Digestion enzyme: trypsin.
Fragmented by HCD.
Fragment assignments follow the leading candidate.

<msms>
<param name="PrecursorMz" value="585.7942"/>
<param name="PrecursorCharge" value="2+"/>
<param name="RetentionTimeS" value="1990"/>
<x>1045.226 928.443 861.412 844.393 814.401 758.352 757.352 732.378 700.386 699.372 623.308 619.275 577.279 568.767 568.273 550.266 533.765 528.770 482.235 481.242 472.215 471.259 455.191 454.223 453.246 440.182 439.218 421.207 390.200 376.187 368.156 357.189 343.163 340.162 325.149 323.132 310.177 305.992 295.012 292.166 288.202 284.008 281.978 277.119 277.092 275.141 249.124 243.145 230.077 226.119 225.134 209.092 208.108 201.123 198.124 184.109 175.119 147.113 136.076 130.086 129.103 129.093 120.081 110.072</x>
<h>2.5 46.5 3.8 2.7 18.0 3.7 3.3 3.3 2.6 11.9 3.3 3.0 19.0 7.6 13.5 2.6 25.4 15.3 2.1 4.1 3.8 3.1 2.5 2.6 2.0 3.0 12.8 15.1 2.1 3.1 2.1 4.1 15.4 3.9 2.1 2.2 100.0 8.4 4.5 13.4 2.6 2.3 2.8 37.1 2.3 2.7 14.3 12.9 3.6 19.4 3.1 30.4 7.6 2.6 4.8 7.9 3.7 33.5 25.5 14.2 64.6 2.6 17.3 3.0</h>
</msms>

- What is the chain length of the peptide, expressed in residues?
  The peptide is 9 residues long.

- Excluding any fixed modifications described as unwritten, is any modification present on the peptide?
  None to report.

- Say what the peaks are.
  147.113 [y1 +K], 310.177 [y2 +Y], 439.218 [y3 +E], 699.372 [y5 +LF], 814.401 [y6 +D], 928.443 [y7 +N], 528.770 [y8 2+ +K], 243.145 [b2 +NK], 357.189 [b3 +N], 472.215 [b4 +D], 861.412 [b7 +LFE], 129.103 [y1-H2O], 130.086 [y1-NH3], 292.166 [y2-H2O], 421.207 [y3-H2O], 225.134 [b2-H2O], 226.119 [b2-NH3], 340.162 [b3-NH3], 455.191 [b4-NH3], 568.273 [b5-NH3], 844.393 [b7-NH3], 577.279 [prec-NH3 2+], 230.077 [int. ND], 249.124 [int. FE-CO], 277.119 [int. FE], 343.163 [int. NDL], 376.187 [int. DLF], 390.200 [int. LFE], 440.182 [int. FEY], 471.259 [int. KNDL], 120.081 [immonium F], 136.076 [immonium Y]

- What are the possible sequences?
  1) NKNDLFEYK	very strong, 99%

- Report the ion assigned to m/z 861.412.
  For m/z 861.412, the assignment is b7: the first 7 residues (NKNDLFE), charge 1+.